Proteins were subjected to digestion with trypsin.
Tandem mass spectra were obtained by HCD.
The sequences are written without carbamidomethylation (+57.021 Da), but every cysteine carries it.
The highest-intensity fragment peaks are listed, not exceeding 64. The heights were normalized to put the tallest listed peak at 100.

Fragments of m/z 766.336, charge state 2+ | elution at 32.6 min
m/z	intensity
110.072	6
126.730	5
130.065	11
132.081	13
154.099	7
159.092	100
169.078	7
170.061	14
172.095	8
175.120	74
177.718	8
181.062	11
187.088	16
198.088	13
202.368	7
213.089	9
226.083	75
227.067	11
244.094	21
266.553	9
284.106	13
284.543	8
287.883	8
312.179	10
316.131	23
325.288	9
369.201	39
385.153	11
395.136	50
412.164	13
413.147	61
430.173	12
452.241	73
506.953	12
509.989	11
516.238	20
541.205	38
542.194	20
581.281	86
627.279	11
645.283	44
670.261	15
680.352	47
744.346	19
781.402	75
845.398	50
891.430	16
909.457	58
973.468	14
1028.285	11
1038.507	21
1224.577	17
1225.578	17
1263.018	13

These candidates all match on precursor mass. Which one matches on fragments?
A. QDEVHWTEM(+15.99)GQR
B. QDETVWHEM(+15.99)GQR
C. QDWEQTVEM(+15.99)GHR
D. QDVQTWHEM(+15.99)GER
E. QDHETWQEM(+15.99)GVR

C - QDWEQTVEM(+15.99)GHR. Counting the matched b and y ions gives 2 for A, 2 for B, 10 for C, 2 for D and 2 for E.

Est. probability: 99%
Marked peaks: 175.120 = y1, 312.179 = y2, 369.201 = y3, 516.238 = y4, 645.283 = y5, 744.346 = y6, 845.398 = y7, 973.468 = y8, 244.094 = b2, 430.173 = b3, 452.241 = y4-CH4SO, 581.281 = y5-CH4SO, 627.279 = y5-H2O, 680.352 = y6-CH4SO, 781.402 = y7-CH4SO, 909.457 = y8-CH4SO, 1038.507 = y9-CH4SO, 1224.577 = y10-CH4SO, 226.083 = b2-H2O, 227.067 = b2-NH3, 412.164 = b3-H2O, 413.147 = b3-NH3, 541.205 = b4-H2O, 542.194 = b4-NH3, 316.131 = int. WE, 110.072 = immonium H, 159.092 = immonium W, 1225.578 = y10-CH4SO iso1